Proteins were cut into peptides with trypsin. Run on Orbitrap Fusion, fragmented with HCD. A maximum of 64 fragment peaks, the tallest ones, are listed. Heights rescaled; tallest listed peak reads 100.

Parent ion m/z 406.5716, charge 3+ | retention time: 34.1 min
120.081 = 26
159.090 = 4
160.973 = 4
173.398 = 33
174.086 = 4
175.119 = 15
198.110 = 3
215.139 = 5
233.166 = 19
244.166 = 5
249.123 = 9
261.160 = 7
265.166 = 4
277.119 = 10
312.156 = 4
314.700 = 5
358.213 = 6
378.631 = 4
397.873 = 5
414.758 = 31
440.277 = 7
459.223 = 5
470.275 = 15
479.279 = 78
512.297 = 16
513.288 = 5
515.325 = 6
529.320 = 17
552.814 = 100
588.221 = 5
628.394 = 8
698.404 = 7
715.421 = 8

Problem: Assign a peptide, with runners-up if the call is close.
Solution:
#1 IFELSVPTRR (prob. 99%)

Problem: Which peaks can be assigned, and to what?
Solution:
552.81 → y(9)++
479.28 → y(8)++
414.76 → y(7)++
120.08 → imm F
233.17 → a(2)
529.32 → y(4)
512.30 → y(4)-NH3
470.28 → y(8)-H2O++
175.12 → y(1)
277.12 → FE internal
249.12 → FE-CO internal
628.39 → y(5)
715.42 → y(6)
261.16 → b(2)
698.40 → y(6)-NH3
358.21 → y(6)++
314.70 → y(5)++
513.29 → b(9)-H2O++
265.17 → y(4)++

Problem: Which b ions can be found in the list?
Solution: b2.

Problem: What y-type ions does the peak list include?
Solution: y1, y4, y5, y6, y7, y8 and y9.